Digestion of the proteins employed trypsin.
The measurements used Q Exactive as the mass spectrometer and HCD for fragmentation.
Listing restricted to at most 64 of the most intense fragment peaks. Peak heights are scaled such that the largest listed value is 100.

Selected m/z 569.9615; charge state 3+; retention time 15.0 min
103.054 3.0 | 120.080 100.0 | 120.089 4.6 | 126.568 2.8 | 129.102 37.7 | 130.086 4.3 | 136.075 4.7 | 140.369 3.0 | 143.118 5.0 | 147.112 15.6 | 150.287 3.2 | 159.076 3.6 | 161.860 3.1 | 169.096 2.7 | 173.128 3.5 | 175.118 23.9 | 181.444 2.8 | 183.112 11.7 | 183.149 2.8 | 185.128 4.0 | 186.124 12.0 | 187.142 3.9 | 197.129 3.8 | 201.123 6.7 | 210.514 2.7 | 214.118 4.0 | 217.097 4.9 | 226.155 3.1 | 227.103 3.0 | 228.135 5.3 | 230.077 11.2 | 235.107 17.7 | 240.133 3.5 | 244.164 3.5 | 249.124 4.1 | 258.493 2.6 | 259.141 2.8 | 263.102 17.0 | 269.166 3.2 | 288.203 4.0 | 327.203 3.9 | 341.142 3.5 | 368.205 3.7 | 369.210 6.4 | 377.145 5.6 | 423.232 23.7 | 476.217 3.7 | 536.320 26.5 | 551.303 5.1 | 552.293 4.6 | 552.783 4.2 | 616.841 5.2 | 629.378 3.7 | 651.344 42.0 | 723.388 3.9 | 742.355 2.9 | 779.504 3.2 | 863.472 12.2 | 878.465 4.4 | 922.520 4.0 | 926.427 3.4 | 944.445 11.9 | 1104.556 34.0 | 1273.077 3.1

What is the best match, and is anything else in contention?
- FDNVKPENIDIFTR, 99%

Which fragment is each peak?
immonium F (120.080); y1 (175.118); internal NV-CO (186.124); internal NV (214.118); internal KP (226.155); internal PE (227.103); internal NI (228.135); internal DN (230.077); a2 (235.107); internal FT (249.124); y2-NH3 (259.141); b2 (263.102); internal PEN (341.142); b3 (377.145); y3 (423.232); b4 (476.217); y4 (536.320); y9++ (552.783); y10++ (616.841); y5 (651.344); y12++ (723.388); y7 (878.465); b8-H2O (926.427); b8 (944.445); y9 (1104.556)

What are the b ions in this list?
b2, b3, b4 and b8.

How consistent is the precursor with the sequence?
The expected m/z is 569.9615, making the error -0.1 ppm.

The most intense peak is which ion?
m/z 120.080 = immonium F; the immonium ion of phenylalanine.